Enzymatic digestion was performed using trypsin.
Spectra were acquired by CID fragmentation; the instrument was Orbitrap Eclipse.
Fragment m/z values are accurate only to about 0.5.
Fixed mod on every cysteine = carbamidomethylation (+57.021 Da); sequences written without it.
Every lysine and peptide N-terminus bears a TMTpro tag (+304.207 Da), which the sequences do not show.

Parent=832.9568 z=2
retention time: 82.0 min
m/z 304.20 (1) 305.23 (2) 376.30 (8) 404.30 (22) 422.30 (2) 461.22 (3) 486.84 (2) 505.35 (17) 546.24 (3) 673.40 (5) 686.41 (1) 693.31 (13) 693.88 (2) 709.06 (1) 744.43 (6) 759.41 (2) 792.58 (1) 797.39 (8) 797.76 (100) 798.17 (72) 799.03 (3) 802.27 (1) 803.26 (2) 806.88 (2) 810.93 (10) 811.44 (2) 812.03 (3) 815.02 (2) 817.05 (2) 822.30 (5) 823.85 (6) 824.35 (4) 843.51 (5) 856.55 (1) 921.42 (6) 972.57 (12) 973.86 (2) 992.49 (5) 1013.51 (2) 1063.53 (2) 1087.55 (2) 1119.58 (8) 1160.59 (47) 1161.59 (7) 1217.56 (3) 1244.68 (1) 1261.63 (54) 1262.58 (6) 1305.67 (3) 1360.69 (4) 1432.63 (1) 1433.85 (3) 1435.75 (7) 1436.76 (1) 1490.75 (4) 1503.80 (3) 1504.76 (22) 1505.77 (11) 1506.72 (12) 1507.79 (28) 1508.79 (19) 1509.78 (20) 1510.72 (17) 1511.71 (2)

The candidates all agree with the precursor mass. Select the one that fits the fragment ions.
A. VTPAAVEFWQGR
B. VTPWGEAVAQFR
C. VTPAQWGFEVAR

The answer is A. Counting the matched b and y ions gives 19 for A, 6 for B and 8 for C.

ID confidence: very strong
Peak labels: 1261.63 -> y11 | 1160.59 -> y10 | 404.30 -> b1 | 505.35 -> b2 | 693.31 -> y5 | 972.57 -> b7 | 376.30 -> a1 | 1119.58 -> b8 | 1161.59 -> y10 M+1 | 1262.58 -> y11 M+1 | 744.43 -> b5 | 921.42 -> y7 | 822.30 -> y6 | 843.51 -> b6 | 673.40 -> b4 | 992.49 -> y8 | 1490.75 -> b11 | 546.24 -> y4 | 1433.85 -> b10 | 461.22 -> y7^2+ | 1305.67 -> b9